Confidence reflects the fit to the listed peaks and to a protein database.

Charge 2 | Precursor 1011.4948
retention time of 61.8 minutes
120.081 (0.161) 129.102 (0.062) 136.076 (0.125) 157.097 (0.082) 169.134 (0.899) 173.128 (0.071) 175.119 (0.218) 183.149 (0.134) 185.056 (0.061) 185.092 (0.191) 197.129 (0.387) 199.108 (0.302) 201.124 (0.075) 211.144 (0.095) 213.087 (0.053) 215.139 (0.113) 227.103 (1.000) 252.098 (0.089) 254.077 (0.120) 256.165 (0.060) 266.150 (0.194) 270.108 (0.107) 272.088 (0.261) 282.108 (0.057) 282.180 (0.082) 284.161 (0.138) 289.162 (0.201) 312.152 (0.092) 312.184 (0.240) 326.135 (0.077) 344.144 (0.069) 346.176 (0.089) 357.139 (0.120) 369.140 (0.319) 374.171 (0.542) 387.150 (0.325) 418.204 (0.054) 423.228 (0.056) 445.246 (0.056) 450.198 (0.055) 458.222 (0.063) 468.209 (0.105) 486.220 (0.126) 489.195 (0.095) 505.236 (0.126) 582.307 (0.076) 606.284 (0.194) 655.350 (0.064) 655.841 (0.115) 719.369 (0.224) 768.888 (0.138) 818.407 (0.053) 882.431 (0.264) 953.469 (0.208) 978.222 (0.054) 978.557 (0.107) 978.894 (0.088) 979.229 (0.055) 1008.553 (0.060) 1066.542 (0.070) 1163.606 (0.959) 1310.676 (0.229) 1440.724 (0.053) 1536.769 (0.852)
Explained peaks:
m/z 175.119: y1
m/z 289.162: y2
m/z 418.204: y3
m/z 505.236: y4
m/z 606.284: y5
m/z 719.369: y6
m/z 882.431: y7
m/z 953.469: y8
m/z 1163.606: y10
m/z 582.307: y10++
m/z 1310.676: y11
m/z 655.841: y11++
m/z 1536.769: y13
m/z 768.888: y13++
m/z 387.150: b4
m/z 486.220: b5
m/z 185.056: b2-H2O
m/z 272.088: b3-H2O
m/z 369.140: b4-H2O
m/z 468.209: b5-H2O
m/z 458.222: a5
m/z 157.097: SP-CO internal
m/z 169.134: PV-CO internal
m/z 183.149: PL-CO internal
m/z 185.092: SP internal
m/z 197.129: PV internal
m/z 199.108: PE-CO internal
m/z 211.144: PL internal
m/z 215.139: LT internal
m/z 227.103: PE internal
m/z 266.150: SPV-H2O internal
m/z 282.180: PLA internal
m/z 284.161: SPV internal
m/z 374.171: PEF internal
m/z 445.246: PLAY internal
m/z 120.081: Imm-F
m/z 136.076: Imm-Y
Match: DSSPVPEFPLAYLTSENR
Confidence: 99%
Mods: none; Calculated monoisotopic mass: 2020.9742 Da; Mass error: +0.4 ppm; Source protein: Carnitine O-palmitoyltransferase 2, mitochondrial (Cpt2, P52825); Precursor neutral mass: 2020.975 Da; Cleavage: one end was not made by the enzyme; Residues the ladder does not order: D1-P4, P6-E7, P9-L10

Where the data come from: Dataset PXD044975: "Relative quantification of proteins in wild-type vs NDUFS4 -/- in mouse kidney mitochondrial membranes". This sample is of Mus musculus origin. Conditions of this sample: material: kidney mitochondrial membranes; genotype: wild type; health: healthy; time: age 4-5 weeks. Peptides were produced with trypsin as the protease. Fragmentation: HCD; instrument: Q Exactive HF.